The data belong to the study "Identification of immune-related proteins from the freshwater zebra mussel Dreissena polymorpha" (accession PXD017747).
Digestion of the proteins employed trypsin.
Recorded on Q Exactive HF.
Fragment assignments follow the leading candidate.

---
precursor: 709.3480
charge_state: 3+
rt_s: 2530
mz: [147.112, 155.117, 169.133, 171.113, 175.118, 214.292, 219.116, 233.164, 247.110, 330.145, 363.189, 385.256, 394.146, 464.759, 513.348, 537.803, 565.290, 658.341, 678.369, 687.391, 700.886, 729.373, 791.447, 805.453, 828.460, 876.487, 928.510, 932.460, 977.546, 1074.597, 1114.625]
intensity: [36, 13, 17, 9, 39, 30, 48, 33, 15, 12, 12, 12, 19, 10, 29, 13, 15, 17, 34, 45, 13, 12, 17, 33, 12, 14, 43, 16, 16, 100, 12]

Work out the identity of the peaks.
175.118 y1 +R, 385.256 y3 +PL, 513.348 y4 +K, 805.453 y6 +YE, 876.487 y7 +A, 977.546 y8 +T, 1074.597 y9 +P, 537.803 y9²⁺, 247.110 b2 +M[Oxidation]V, 394.146 b3 +M[Oxidation], 330.145 b3-CH4SO, 219.116 a2

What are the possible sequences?
M[Oxidation]VM[Oxidation]IQDSNTPTAYEKPLR
Confidence: 0.99

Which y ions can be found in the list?
y1, y3, y4, y6, y7, y8 and y9.

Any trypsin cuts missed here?
None.